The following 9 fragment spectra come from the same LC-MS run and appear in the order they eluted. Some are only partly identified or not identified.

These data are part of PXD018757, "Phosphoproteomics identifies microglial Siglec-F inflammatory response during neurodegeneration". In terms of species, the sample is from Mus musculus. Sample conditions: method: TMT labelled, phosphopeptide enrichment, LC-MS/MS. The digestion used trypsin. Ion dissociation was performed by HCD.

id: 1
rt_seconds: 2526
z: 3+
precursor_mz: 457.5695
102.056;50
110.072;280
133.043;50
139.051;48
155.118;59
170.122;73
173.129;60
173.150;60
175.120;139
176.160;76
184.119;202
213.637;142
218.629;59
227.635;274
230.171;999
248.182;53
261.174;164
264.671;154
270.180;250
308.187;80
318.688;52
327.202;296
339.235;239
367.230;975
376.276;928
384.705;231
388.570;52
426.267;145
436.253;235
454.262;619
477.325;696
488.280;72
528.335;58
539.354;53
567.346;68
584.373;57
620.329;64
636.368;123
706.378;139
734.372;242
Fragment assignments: 376.276 = y1, 477.325 = y2, 367.230 = b1, 184.119 = b1++, 454.262 = b2, 227.635 = b2++, 567.346 = b3, 620.329 = y3-NH3, 706.378 = y4-H3PO4, 436.253 = b2-H2O, 218.629 = b2-H2O++, 636.368 = b4-H3PO4, 318.688 = b4-H3PO4++, 339.235 = a1, 426.267 = a2, 539.354 = a3, 110.072 = imm. H, 133.043 = imm. C(cam), 230.171 = intact tag
Peptide matches:
#1 [+229.1629]-HSLS[+79.9663]C[+57.0215]TK[+229.1629], confident

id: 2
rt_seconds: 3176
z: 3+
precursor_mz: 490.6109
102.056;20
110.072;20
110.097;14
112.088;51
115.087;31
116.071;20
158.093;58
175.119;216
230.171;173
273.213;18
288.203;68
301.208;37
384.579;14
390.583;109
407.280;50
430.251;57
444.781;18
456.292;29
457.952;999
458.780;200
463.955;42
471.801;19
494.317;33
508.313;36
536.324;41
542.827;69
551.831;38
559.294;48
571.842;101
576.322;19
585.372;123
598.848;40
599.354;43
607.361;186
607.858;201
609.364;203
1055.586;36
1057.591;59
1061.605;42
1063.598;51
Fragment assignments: 175.119 = y1, 288.203 = y2, 301.208 = b1, 430.251 = b2, 559.294 = b3, 458.780 = b4++, 508.313 = b5++, 158.093 = y1-NH3, 456.292 = y4-H3PO4, 407.280 = y5-H3PO4++, 471.801 = y6-H3PO4++, 536.324 = y7-H3PO4++, 542.827 = b6-H3PO4++, 273.213 = a1, 457.952 = parent-H3PO4+++, 102.056 = imm. E, 112.088 = imm. R-NH3, 230.171 = intact tag
Peptide matches:
#1 [+229.1629]-AEEK[+229.1629]VS[+79.9663]LR, confident

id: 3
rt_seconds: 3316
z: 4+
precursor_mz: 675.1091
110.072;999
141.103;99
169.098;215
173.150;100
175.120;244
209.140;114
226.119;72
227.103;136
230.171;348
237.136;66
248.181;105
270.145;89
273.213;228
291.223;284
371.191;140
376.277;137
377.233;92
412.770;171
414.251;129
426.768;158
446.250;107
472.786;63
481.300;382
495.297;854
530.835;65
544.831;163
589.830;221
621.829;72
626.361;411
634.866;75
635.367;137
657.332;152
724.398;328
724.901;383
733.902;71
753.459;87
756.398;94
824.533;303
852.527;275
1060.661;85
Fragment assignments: 175.120 = y1, 446.250 = y5++, 753.459 = b6, 377.233 = b6++, 852.527 = b7, 426.768 = b7++, 495.297 = b8++, 544.831 = b9++, 414.251 = y5-CH4SO++, 621.829 = y9-H3PO4++, 756.398 = y12-H3PO4++, 824.533 = a7, 270.145 = internal PAT, 110.072 = imm. H, 230.171 = intact tag
Peptide matches:
#1 [+229.1629]-RGPGVGVHVPATPQGS[+79.9663]PM[+15.9949]K[+229.1629]DR, probable

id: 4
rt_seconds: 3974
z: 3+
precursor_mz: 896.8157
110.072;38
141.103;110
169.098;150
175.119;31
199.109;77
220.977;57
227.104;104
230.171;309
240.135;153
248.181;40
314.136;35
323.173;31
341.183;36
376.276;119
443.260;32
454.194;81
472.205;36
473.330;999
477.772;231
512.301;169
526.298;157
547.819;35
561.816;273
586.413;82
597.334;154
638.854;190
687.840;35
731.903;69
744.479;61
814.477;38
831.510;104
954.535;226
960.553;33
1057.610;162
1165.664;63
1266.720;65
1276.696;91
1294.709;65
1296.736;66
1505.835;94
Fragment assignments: 376.276 = y1, 473.330 = y2, 586.413 = y3, 744.479 = y5, 831.510 = y6, 960.553 = y7, 1057.610 = y8, 1296.736 = y11, 814.477 = b7, 443.260 = b8++, 954.535 = b9-H3PO4, 477.772 = b9-H3PO4++, 526.298 = b10-H3PO4++, 561.816 = b11-H3PO4++, 597.334 = b12-H3PO4++, 1294.709 = b13-H3PO4, 687.840 = b13-H2O++, 731.903 = b15-H3PO4++, 141.103 = internal PA-CO, 169.098 = internal PA, 199.109 = internal TP, 227.104 = internal PE, 240.135 = internal PAA, 314.136 = internal PES, 341.183 = internal PAAT, 472.205 = internal PESGT, 230.171 = intact tag
Peptide matches:
#1 [+229.1629]-RAASAAGAS[+79.9663]PAATPAAPESGTIPK[+229.1629], confident

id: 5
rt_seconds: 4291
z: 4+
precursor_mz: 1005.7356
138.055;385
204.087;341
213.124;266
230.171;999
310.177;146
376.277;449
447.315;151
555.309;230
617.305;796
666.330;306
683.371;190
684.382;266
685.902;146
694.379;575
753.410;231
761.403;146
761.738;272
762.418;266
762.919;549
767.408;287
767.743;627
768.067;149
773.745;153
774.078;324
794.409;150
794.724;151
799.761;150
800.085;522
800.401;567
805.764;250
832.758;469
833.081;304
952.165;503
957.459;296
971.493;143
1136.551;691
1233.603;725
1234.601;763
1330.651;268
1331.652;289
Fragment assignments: 376.277 = y1, 447.315 = y2, 694.379 = y4, 1136.551 = y8, 1233.603 = y9, 617.305 = y9++, 1330.651 = y10, 555.309 = b3-H3PO4, 683.371 = b4-H3PO4, 230.171 = intact tag, 1234.601 = y9 M+1, 1331.652 = y10 M+1
Peptide matches:
#1 [+229.1629]-QQS[+79.9663]QPTK[+229.1629]ESS[+79.9663]PPREEAPPPPPPTEDSC[+57.0215]AK[+229.1629], likely
#2 [+229.1629]-QQS[+79.9663]QPTK[+229.1629]ES[+79.9663]SPPREEAPPPPPPTEDSC[+57.0215]AK[+229.1629], unlikely

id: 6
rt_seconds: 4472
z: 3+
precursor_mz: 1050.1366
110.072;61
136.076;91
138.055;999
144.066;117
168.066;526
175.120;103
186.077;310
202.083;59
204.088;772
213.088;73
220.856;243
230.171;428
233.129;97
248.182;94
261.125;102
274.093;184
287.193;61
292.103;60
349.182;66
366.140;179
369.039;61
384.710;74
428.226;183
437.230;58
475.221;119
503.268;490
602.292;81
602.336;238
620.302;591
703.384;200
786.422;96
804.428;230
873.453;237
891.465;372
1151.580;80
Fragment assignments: 175.120 = y1, 349.182 = y3, 620.302 = y6, 503.268 = b3, 602.336 = b4, 703.384 = b5, 804.428 = b6, 891.465 = b7, 1151.580 = b9, 602.292 = y6-H2O, 786.422 = b6-H2O, 873.453 = b7-H2O, 202.083 = internal GGS, 475.221 = internal PYVD, 136.076 = imm. Y, 230.171 = intact tag
Peptide matches:
#1 [+229.1629]-SADVTTSPYVDTQNSYGGSTST[+79.9663]PSSSSR, unlikely
#2 [+229.1629]-SADVTTSPYVDTQNSYGGSTS[+79.9663]TPSSSSR, unlikely
#3 [+229.1629]-SADVTTSPYVDTQNSYGGS[+79.9663]TSTPSSSSR, unlikely
#4 [+229.1629]-SADVTTSPYVDTQNSYGGST[+79.9663]STPSSSSR, unlikely

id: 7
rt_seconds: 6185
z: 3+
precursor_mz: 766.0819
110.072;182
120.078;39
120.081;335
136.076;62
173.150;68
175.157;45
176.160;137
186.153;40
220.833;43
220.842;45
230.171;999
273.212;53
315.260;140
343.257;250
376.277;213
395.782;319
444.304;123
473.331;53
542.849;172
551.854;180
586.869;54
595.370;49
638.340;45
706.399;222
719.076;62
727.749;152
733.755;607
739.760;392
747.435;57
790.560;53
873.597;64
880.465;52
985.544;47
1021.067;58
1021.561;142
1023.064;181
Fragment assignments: 376.277 = y1, 790.560 = y3, 395.782 = y3++, 551.854 = y6++, 343.257 = b1, 444.304 = b2, 706.399 = b4, 880.465 = b6, 873.597 = y4-H2O, 542.849 = y6-H2O++, 315.260 = a1, 120.081 = imm. F, 230.171 = intact tag
Peptide matches:
#1 [+229.1629]-LTFDSSFS[+79.9663]PNTGK[+229.1629]K[+229.1629], possible
#2 [+229.1629]-LTFDSSFSPNT[+79.9663]GK[+229.1629]K[+229.1629], unlikely
#3 [+229.1629]-LTFDS[+79.9663]SFSPNTGK[+229.1629]K[+229.1629], unlikely
#4 [+229.1629]-LTFDSS[+79.9663]FSPNTGK[+229.1629]K[+229.1629], unlikely

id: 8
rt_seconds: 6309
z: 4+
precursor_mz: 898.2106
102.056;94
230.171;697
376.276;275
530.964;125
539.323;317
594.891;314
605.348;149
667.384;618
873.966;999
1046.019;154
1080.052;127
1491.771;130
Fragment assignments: 376.276 = y1, 594.891 = y7++, 605.348 = b3, 539.323 = b5++, 667.384 = b7++, 1080.052 = y17-H3PO4++, 102.056 = imm. E, 230.171 = intact tag
Peptide matches:
#1 [+229.1629]-FIDK[+229.1629]DQQPSGS[+79.9663]EGEDDDAEAALK[+229.1629]K[+229.1629], unlikely
#2 [+229.1629]-FIDK[+229.1629]DQQPS[+79.9663]GSEGEDDDAEAALK[+229.1629]K[+229.1629], unlikely

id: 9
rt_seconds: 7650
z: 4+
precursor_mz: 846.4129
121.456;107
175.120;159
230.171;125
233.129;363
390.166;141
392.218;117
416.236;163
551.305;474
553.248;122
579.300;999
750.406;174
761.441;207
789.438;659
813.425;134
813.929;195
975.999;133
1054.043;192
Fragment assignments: 175.120 = y1, 392.218 = y8++, 750.406 = y16++, 416.236 = b2, 579.300 = b3, 789.438 = b5, 813.425 = y18-H3PO4++, 1054.043 = y23-H3PO4++, 551.305 = a3, 761.441 = a5, 390.166 = internal PYE, 230.171 = intact tag, 813.929 = y18-H3PO4++ M+1
Peptide matches:
#1 [+229.1629]-EGYPLPYEPPATDGS[+79.9663]PGPTPVPAPGPGSGRR, probable